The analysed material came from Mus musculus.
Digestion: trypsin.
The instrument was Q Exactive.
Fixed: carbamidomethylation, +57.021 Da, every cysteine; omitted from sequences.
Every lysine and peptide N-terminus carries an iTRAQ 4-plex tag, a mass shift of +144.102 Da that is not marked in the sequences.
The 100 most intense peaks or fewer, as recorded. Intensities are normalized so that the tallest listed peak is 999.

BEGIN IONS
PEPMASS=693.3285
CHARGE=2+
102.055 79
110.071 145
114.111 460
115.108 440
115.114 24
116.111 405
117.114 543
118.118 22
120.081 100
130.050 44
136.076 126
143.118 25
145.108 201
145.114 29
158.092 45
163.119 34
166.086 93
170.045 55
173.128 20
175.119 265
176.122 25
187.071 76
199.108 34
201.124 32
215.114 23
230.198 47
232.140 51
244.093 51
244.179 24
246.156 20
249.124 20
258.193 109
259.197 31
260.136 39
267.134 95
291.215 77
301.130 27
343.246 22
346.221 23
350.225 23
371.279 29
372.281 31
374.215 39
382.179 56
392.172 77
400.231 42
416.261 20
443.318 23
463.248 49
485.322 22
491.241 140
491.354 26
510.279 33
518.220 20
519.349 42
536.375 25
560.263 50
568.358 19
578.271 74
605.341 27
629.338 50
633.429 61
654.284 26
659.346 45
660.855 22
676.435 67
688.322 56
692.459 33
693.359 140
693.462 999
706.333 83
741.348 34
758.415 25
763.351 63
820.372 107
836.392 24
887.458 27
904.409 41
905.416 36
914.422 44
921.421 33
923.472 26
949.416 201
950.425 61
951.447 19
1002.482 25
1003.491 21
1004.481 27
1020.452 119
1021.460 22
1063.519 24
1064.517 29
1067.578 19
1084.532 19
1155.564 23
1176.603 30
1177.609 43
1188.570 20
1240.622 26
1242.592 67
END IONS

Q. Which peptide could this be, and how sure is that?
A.
  SCVSQGGEAVTF | 99%

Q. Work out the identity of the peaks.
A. {"102.055": "immonium E", "114.111": "reporter", "115.108": "reporter", "115.114": "reporter", "116.111": "reporter", "117.114": "reporter", "118.118": "reporter 13C", "120.081": "immonium F", "145.108": "whole tag", "166.086": "y1", "232.140": "b1", "244.093": "GGE internal", "249.124": "y2-H2O", "267.134": "y2", "392.172": "b2", "463.248": "a3", "491.241": "b3", "560.263": "b4-H2O", "578.271": "b4", "688.322": "b5-H2O", "706.333": "b5", "763.351": "b6", "820.372": "b7", "921.421": "a8", "949.416": "b8", "950.425": "b8 13C", "1020.452": "b9", "1021.460": "b9 13C"}

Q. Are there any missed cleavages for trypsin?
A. Missed sites: 0.